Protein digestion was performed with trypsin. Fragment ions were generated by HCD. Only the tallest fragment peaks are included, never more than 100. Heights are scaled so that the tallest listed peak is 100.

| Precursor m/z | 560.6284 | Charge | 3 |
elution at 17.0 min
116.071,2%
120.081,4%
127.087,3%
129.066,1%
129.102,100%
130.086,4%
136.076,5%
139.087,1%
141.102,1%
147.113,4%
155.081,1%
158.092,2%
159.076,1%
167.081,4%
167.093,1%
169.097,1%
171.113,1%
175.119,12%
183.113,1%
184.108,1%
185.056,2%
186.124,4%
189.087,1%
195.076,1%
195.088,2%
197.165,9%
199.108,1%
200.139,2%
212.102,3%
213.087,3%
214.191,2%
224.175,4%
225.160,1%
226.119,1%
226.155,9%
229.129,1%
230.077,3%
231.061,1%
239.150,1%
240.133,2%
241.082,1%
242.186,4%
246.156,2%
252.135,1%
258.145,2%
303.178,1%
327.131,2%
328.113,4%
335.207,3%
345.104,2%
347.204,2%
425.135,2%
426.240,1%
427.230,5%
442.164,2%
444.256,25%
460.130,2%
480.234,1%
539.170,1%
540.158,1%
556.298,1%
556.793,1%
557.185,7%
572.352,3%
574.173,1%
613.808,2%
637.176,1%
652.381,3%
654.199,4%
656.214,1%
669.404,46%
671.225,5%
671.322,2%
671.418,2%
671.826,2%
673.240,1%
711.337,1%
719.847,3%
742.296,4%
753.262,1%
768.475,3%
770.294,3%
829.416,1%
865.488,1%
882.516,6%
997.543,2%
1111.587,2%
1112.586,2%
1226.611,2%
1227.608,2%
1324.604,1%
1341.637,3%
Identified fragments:
158.092,y1-NH3
175.119,y1
214.191,a2
224.175,b2-H2O
225.160,b2-NH3
229.129,y2-NH3
242.186,b2
246.156,y2
328.113,PN(+0.98)D internal
335.207,y6^2
345.104,N(+0.98)DN internal
347.204,y3
427.230,y4-NH3
444.256,y4
460.130,N(+0.98)DND internal
480.234,y13^3
556.298,y10^2
557.185,PN(+0.98)DND internal
572.352,y5
613.808,y11^2
652.381,y6-NH3
669.404,y6
671.225,PN(+0.98)DNDN internal
671.322,y12^2
671.826,y12^2 isotope
711.337,y13-NH3^2
719.847,y13^2
768.475,y7
865.488,y8-NH3
882.516,y8
997.543,y9
1111.587,y10
1112.586,y10 isotope
1226.611,y11
1227.608,y11 isotope
1324.604,y12-NH3
1341.637,y12
Hits:
1) KIPN(+0.98)DNDNVPKPTAR (98%)
Modified residues: deamidation on N4
Formula: C71H118N22O25
Calculated mass: 1678.8638 Da
Bonds covered: 13 of 14
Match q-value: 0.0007
Residues the ladder does not order: K1-I2